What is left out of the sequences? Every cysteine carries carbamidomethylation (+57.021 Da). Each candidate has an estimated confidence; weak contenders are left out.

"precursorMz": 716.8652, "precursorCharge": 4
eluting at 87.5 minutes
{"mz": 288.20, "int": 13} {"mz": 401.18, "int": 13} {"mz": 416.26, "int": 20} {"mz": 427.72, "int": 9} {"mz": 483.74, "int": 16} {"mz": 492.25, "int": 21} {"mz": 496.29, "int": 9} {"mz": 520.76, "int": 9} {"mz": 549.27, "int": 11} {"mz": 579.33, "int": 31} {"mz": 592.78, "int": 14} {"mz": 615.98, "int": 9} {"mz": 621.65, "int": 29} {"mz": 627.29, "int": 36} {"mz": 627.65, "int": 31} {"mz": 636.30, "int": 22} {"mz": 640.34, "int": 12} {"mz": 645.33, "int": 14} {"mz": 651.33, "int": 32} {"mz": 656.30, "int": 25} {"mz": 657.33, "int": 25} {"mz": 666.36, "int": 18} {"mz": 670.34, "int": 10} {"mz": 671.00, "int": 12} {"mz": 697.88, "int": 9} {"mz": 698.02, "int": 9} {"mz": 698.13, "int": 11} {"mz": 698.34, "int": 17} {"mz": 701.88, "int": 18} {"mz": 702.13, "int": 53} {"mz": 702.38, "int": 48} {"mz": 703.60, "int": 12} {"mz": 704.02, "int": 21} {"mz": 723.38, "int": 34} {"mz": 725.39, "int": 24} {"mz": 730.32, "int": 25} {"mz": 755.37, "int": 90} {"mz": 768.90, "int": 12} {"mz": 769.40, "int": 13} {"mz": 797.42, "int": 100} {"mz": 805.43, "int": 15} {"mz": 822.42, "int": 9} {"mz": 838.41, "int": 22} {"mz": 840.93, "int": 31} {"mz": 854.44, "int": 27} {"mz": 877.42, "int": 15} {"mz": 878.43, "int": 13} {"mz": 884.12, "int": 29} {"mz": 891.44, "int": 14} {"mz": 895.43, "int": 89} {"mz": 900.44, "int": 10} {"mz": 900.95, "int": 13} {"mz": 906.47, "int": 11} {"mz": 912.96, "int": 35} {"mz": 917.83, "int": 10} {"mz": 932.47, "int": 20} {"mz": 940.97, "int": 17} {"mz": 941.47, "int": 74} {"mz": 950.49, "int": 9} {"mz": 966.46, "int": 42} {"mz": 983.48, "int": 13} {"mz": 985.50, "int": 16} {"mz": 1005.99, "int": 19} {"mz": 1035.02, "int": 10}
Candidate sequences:
  ITGDVASVQAAITTGAHFAEQWNGLVAH [outside chance, 30%]
  anything else [favoured, 70%]
Observed mass: 2863.432 Da
Marked peaks:
496.29	y5
725.39	b8-H2O
797.42	b17 2+
906.47	b19 2+
1035.02	b21 2+

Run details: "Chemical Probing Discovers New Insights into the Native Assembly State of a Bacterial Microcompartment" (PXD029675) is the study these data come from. The origin of the sample is Salmonella enterica subsp. enterica serovar Typhimurium str. LT2. Chemical probes were used to study the native assembly state of a bacterial microcompartment from Salmonella typhimurium LT2. Purified microcompartments were cross-linked with DSSO and analysed by cross-linking mass spectrometry to map protein-protein interactions among shell and cargo proteins. The runs are search results of one cross-linked sample acquired with different fragmentation strategies. Experimental condition: strain: LT2; treatment: DSSO cross-linker. Proteins were subjected to digestion with trypsin. Spectra were acquired by CID fragmentation; the instrument was Orbitrap Fusion Lumos.